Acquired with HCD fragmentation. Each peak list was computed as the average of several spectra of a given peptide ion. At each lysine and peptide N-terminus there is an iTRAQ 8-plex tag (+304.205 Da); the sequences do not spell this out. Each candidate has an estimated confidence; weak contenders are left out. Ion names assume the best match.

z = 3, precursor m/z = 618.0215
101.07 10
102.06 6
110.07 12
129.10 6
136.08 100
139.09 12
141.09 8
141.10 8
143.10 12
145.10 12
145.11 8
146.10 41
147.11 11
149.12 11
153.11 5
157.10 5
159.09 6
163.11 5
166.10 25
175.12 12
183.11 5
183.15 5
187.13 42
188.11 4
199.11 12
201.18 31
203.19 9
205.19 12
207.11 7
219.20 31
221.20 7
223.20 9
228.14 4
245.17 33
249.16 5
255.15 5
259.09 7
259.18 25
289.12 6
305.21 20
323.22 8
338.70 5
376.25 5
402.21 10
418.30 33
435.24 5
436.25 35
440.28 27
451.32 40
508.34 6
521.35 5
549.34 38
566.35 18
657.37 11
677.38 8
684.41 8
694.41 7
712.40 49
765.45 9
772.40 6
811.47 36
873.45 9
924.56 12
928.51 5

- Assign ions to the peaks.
  Y immonium = 136.08, b3 = 712.40, y1 = 451.32, b2 = 549.34, b4 = 811.47, b1 = 436.25, intact tag = 305.21, y2 = 566.35, b5 = 924.56, Q immonium = 101.07, y4 = 765.45, y3-NH3 = 677.38, a3 = 684.41, y3 = 694.41, y5 = 928.51, a2 = 521.35, y3-H2O 2+ = 338.70, y8 3+ = 435.24

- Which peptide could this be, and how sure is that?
  MLYVIYAQDK (confidence 99%)